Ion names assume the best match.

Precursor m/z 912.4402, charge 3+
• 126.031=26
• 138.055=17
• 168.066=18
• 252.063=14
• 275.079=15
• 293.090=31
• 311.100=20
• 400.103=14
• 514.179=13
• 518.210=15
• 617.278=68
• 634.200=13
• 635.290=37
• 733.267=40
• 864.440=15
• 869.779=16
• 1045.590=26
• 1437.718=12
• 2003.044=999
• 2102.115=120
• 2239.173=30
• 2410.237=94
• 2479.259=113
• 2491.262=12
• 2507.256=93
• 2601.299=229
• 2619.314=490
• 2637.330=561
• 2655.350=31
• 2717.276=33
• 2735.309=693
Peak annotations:
mz,ion
1045.59,y9
1437.72,y13
2003.04,y19
2102.12,y20
2239.17,y21
2410.24,y23
634.20,b6
733.27,b7
2479.26,y24-H3PO4
635.29,b7-H3PO4
2735.31,precursor
ID: ASS(ph)GNHVPANAVIGGYDNGRPLYVAR (50%); else AS(ph)SGNHVPANAVIGGYDNGRPLYVAR (40%)
Too few site-determining ions to place the modification firmly.

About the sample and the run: The sample material stems from Exaiptasia diaphana. Experimental condition: material: whole anemones; extract: TiO2 phosphopeptide enrichment after high pH fractionation. Protease: trypsin. Fragment peaks have been charge-reduced to 1+ wherever their charge could be determined.